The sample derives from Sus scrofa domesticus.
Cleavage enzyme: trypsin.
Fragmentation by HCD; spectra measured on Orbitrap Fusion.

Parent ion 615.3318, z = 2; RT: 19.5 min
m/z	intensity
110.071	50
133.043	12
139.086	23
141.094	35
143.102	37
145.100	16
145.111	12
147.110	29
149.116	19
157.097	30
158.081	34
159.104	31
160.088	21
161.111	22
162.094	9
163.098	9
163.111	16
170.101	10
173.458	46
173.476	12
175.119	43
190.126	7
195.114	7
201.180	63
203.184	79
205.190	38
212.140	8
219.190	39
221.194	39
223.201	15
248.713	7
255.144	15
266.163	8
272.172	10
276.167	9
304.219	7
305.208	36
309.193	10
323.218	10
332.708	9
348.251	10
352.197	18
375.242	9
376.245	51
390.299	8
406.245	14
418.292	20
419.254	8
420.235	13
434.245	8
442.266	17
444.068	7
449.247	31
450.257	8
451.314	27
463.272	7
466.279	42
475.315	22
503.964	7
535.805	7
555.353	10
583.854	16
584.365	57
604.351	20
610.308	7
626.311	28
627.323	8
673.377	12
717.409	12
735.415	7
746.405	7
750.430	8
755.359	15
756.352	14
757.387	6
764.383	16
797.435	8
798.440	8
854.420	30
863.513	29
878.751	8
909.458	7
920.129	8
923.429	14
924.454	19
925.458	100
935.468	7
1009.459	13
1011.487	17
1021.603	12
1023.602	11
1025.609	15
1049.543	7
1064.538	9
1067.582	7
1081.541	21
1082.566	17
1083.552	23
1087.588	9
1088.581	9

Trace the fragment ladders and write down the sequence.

Precursor m/z 615.3318, charge 2+, neutral mass 1228.649 Da.

From the C-terminus, the y series, with water plus one proton (19.018) as its origin:
y1 175.119: +156.101 = R
y2 272.172: +97.053 = P
y4 466.279: +194.107 = a gap consistent with P + P
y5 626.311: +160.032 = C(+57.02)
y6 755.359: +129.048 = E
y7 854.420: +99.061 = V
Between the last y ion and the whole peptide (MH+): 375.24 = A with the terminal +304.21

b ions, from the N-terminus, starting at a proton (1.007):
b1 376.245: +375.238 = A with the terminal +304.21
b2 475.315: +99.070 = V
b3 604.351: +129.036 = E
b4 764.383: +160.032 = C(+57.02)

Reading, N- to C-terminus: [iTRAQ8plex]-AVEC[Carbamidomethyl]<gap 194.107>PR (unresolved stretches are given as masses).

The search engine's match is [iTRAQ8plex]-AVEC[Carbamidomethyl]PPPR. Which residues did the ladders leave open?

- PP: calculated 194.106, observed 194.107
Whole peptide: calculated 1228.654 Da, measured 1228.649.

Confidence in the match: near certain, 99%
Ions assigned: 133.043 -> imm. C(cam) | 175.119 -> y(1) | 255.144 -> y(2)-NH3 | 272.172 -> y(2) | 348.251 -> a(1) | 352.197 -> y(3)-NH3 | 376.245 -> b(1) | 449.247 -> y(4)-NH3 | 466.279 -> y(4) | 475.315 -> b(2) | 604.351 -> b(3) | 626.311 -> y(5) | 755.359 -> y(6) | 764.383 -> b(4) | 854.420 -> y(7)